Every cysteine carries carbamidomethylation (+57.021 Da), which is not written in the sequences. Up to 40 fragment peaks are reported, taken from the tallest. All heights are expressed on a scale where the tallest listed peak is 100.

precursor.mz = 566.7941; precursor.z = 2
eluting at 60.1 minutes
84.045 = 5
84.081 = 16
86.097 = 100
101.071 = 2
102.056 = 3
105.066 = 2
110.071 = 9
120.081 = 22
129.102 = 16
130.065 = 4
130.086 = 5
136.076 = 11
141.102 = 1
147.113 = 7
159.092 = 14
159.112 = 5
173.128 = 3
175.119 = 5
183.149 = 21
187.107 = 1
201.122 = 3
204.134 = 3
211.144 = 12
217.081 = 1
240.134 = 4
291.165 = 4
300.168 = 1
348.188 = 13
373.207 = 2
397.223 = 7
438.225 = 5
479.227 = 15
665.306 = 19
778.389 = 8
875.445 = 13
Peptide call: GSIPLWMGSGK, 99%
Modifications: none
Molecular formula: C51H81N13O14S
Precursor mass error: -0.9 ppm
Share of listed intensity explained: 80%
Backbone bonds with an ion: 8 of 10
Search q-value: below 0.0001
Residues the ladder does not order: G1-I3
Peak labels:
86.097,Imm-L/I
183.149,int. IP-CO
665.306,y6
129.102,y1-H2O
84.081,Imm-K-NH3
479.227,y5
159.092,Imm-W
348.188,y4
875.445,y8
211.144,int. IP
778.389,y7
397.223,int. PLW
147.113,y1
130.086,y1-NH3
438.225,y8 2+
240.134,b3-H2O
291.165,y3
173.128,int. SI-CO
201.122,int. SI
204.134,y2
187.107,y2-NH3
300.168,int. LW

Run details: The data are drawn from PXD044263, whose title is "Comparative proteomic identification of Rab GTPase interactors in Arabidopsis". The sample under study is from Arabidopsis thaliana. The sample: strain: Col-0; material: roots; treatment: naphthyl acetic acid; dose: 5 µM; time: 3 days after treatment (17 days growth); medium: 0.3x Murashige and Skoog, 1% sucrose, liquid; extract: anti-GFP co-immunoprecipitation of crosslinked microsomes. Digestion enzyme: trypsin. Source instrument: Q Exactive.